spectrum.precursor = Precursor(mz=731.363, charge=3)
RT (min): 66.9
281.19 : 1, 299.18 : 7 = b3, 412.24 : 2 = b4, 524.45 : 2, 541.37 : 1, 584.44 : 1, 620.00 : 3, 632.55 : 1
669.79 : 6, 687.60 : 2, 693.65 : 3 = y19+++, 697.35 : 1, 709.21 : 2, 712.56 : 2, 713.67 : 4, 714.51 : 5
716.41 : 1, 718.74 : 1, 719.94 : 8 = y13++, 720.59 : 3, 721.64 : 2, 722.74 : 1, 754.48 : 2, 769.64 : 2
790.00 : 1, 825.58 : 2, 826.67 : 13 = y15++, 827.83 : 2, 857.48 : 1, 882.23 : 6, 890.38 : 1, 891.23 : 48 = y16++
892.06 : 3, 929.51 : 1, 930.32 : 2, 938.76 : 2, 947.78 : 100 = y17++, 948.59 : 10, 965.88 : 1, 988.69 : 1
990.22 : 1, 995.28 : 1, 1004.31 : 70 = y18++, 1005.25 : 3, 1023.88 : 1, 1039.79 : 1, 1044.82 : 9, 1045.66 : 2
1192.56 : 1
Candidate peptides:
* NALLENVTVADDGKIDFDDK (high, 99%)
Modifications: none
Formula: C94H150N24O36
Theoretical neutral mass: 2191.0645 Da
Matched intensity: 72%
Bonds covered: 6 of 19
Taxon: Butyrivibrio fibrisolvens
Residues whose order the peaks leave open: N6-V7, T8-K20

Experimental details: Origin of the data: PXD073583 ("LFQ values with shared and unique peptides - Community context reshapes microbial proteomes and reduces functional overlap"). Synthetic consortia of gut-derived bacteria were grown as single cultures, pairwise cultures and four-member communities in YCFA medium with wheat straw fiber or fructose as the carbon source. Proteomes of cell pellets and supernatants were profiled to test how community partners, versus carbon source, shape each species' protein abundance and functional overlap. Sample details: medium: YCFA medium. Digestion was done with trypsin. MS/MS fragmentation: CID. The fragment scans are low resolution (about ±0.5 m/z).